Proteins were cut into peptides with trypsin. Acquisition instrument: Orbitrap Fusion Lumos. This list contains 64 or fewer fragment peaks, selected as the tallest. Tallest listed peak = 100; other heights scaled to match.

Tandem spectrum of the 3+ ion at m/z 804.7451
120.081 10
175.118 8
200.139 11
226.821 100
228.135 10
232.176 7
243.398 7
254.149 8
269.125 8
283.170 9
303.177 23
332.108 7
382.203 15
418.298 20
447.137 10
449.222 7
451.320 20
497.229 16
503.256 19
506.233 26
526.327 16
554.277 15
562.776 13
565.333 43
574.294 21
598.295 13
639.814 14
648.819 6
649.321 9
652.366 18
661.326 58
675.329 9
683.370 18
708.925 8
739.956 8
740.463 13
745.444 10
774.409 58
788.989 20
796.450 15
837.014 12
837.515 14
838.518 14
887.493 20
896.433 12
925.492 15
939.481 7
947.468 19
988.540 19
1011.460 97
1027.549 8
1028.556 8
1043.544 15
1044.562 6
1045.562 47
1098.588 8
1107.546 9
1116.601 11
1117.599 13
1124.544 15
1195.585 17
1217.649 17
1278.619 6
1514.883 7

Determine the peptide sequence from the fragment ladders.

With a charge of 3+, the precursor at m/z 804.7451 amounts to 2411.213 Da as a neutral molecule.

Reading from the C-terminal end, the y series starts at water plus a proton (19.018):
y1 175.118: +156.100 = R
y2 303.177: +128.059 = Q
y4 503.256: +200.079 = a gap that could be A + E, or C + P
y5 574.294: +71.038 = A
y6 661.326: +87.032 = S
y7 774.409: +113.083 = L/I
y8 887.493: +113.084 = L/I
y9 988.540: +101.047 = T
y10 1045.562: +57.022 = G
y11 1116.601: +71.039 = A
y12 1217.649: +101.048 = T
Subtract the last y ion from the whole peptide (MH+): 1194.57 = a gap, not read here

Beginning at a proton (1.007), read the b ions from the N-terminus:
b1 418.298: +417.291 = L/I with the terminal +304.21
b2 565.333: +147.035 = M(+15.99)
b3 652.366: +87.033 = S
b5 896.433: +244.067 = a gap that could be D + E
b6 1011.460: +115.027 = D
b7 1124.544: +113.084 = L/I
b8 1195.585: +71.041 = A

These steps get as far as (tmtpro)-LM(ox)S<gap 244.067>DLATAGTLLSA<gap 200.079>QR, leaving the gaps open. L is written for L/I.

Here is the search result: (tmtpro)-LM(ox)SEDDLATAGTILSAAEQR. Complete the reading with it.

244.067 = ED (calculated 244.070)
200.079 = AE (calculated 200.080)
The whole peptide comes to 2411.217 Da, against 2411.213 measured.

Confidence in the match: 0.99
Annotation:
- 175.118: y1
- 303.177: y2
- 503.256: y4
- 574.294: y5
- 661.326: y6
- 774.409: y7
- 887.493: y8
- 988.540: y9
- 1045.562: y10
- 1116.601: y11
- 1217.649: y12
- 418.298: b1
- 565.333: b2
- 652.366: b3
- 896.433: b5
- 1011.460: b6
- 1124.544: b7
- 1195.585: b8
- 1027.549: y10-H2O
- 1098.588: y11-H2O
- 947.468: b6-CH4SO
- 1278.619: b9-H2O
- 332.108: internal-SED
- 447.137: internal-SEDD
- 1028.556: y10-H2O iso1
- 1117.599: y11 iso1